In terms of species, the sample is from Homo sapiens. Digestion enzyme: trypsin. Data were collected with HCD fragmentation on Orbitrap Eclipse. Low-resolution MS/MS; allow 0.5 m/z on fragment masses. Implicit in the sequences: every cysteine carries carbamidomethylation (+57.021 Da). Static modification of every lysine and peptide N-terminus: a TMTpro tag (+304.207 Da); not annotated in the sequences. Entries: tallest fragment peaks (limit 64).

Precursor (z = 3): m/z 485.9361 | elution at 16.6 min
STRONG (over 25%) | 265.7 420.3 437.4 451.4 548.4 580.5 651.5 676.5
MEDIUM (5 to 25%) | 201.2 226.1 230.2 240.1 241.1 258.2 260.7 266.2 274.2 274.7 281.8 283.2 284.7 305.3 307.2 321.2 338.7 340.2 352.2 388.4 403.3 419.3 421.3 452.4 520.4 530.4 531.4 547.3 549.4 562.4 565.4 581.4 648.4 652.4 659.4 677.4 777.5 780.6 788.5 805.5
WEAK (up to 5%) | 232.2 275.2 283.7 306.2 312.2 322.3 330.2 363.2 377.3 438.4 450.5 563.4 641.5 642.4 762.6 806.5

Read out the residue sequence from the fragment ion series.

A neutral mass of 1454.786 Da follows from the precursor at m/z 485.9361 with charge 3+.

y ladder as read from the C-terminus, with water plus a proton (19.018) as the base:
y1 451.4: +432.4 = K(+304.21)
y2 580.5: +129.1 = E
y3 651.5: +71.0 = A
y4 780.6: +129.1 = E
Last y ion to whole peptide (MH+): 675.2 = a stretch of undetermined residues

The b ladder begins at 1.007 (a proton) and is read from the N-terminus:
b1 420.3: +419.3 = D with the terminal +304.21
b2 548.4: +128.1 = Q
b3 676.5: +128.1 = Q
b4 805.5: +129.0 = E
Last b ion to MH+ minus water: 632.3 = a stretch of undetermined residues

The peptide DQQEAEK is the match, with a theoretical mass of 1454.786 Da.

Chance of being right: 0.99
What each peak is:
451.4: y1 +K
580.5: y2 +E
651.5: y3 +A
780.6: y4 +E
420.3: b1 +D
548.4: b2 +Q
676.5: b3 +Q
805.5: b4 +E
403.3: b4^2+
562.4: y2-18
530.4: b2-18
531.4: b2-17
659.4: b3-17
788.5: b4-17
520.4: a2
648.4: a3
421.3: b1 M+1
452.4: y1 M+1
549.4: b2 M+1
581.4: y2 M+1
652.4: y3 M+1
677.4: b3 M+1
806.5: b4 M+1